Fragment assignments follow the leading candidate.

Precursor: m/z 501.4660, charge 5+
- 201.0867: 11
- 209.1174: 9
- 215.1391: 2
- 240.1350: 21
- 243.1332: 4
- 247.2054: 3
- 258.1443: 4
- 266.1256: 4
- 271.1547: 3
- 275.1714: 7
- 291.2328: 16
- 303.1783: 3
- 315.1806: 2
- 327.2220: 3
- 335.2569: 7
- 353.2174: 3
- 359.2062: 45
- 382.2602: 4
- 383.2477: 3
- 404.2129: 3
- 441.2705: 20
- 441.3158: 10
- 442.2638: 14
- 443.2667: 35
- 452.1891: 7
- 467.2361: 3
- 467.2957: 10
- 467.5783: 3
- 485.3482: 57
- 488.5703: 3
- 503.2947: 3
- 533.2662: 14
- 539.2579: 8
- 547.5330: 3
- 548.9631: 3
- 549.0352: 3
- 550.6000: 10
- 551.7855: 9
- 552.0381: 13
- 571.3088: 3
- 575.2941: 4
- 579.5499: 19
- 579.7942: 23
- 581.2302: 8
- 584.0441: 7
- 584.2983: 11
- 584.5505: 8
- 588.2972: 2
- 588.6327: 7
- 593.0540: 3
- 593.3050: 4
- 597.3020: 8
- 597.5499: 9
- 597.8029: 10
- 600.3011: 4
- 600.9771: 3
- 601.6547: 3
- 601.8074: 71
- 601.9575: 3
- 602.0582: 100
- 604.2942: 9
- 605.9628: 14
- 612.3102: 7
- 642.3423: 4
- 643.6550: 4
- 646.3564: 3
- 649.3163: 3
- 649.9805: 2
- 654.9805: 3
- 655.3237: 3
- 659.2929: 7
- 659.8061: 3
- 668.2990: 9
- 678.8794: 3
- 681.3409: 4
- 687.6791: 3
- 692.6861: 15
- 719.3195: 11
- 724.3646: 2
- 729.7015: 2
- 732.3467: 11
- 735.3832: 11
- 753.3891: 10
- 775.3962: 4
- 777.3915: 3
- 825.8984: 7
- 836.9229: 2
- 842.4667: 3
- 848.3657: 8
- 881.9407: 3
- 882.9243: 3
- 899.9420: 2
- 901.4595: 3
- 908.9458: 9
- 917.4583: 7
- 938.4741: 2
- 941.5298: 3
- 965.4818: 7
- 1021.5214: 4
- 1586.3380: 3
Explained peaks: 275.1714 y2 +KQ, 404.2129 y3 +E, 604.2942 y5 +AE, 719.3195 y6 +D, 848.3657 y7 +E, 539.2579 y9^2 +TK, 668.2990 y11^2 +EE, 732.3467 y12^2 +K, 488.5703 y12^3, 550.6000 y14^3 +SV, 881.9407 y15^2 +L, 588.2972 y15^3, 917.4583 y16^2 +A, 692.6861 y18^3 +LE, 735.3832 y19^3 +K, 941.5298 b9, 258.1443 y2-17, 659.2929 y11-18^2, 908.9458 y16-17^2
Hits:
* VAEKLEALSVKEETKEDAEEKQ (0.99)
Monoisotopic mass: 2502.2701 Da; Share of listed intensity explained: 15%; Bonds covered: 14 of 21; Protein: Ran-specific GTPase-activating protein (RANBP1, P43487); Measured neutral mass: 2502.294 Da; Order not shown by the fragments: V1-E3, L5-E6, T14-K15, A18-E19, K21-Q22

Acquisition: The sample was sourced from Homo sapiens. Tryptic digest, 500 µg peptide input, HAMMOC (TiO2) phosphopeptide enrichment, single-shot label-free LC-MS/MS on Q Exactive. Sample conditions: material: colorectal cancer cell line; extract: HAMMOC phosphopeptide enrichment (TiO2); strain: HT29. MS/MS fragmentation: HCD.